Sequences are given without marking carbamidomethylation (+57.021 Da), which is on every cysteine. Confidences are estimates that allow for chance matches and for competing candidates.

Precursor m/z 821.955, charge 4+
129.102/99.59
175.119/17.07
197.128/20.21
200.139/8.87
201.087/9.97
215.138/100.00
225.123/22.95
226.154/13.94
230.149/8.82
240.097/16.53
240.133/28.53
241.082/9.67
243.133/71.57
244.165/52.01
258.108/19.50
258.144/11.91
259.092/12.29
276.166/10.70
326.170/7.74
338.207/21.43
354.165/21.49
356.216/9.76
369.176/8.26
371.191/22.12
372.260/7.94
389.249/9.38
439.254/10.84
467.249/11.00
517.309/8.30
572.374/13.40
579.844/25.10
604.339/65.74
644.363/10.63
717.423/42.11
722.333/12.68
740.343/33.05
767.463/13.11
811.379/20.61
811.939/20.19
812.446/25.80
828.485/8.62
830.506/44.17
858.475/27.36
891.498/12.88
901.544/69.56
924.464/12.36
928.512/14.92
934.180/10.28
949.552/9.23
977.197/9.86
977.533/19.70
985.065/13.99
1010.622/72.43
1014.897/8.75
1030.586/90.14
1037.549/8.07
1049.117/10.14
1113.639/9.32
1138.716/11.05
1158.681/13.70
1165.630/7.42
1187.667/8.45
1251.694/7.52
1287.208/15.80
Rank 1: ELLEQVAEFEKAEITSSNKKPILDVTKPK (secure)
Formula: C147H246N36O48
Calculated mass: 3283.7915 Da
Explained intensity: 48%
Cleavages seen: 16 of 28
Assignments:
244.165,y2
372.260,y3
572.374,y5
1010.622,y9
1138.716,y10
828.485,y15^2
949.552,y17^2
985.065,y18^2
1049.117,y19^2
1113.639,y20^2
1251.694,y22^2
1287.208,y23^2
858.475,y23^3
891.498,y24^3
934.180,y25^3
977.197,y26^3
1014.897,y27^3
243.133,b2
356.216,b3
129.102,y1-H2O
226.154,y2-H2O
225.123,b2-H2O
338.207,b3-H2O
467.249,b4-H2O
215.138,a2
371.191,int(LEQ)
439.254,int(PILD)
977.533,y26^3 isotope

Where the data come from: Sample organism: Homo sapiens. Experimental condition: clinical group: histologically normal; time: fetal; material: heart; extract: basic reversed-phase peptide fractionation; method: basic reversed-phase fractionation, LTQ Orbitrap Elite; fraction: 07. Enzymatic digestion was performed using trypsin. Fragmentation used: HCD.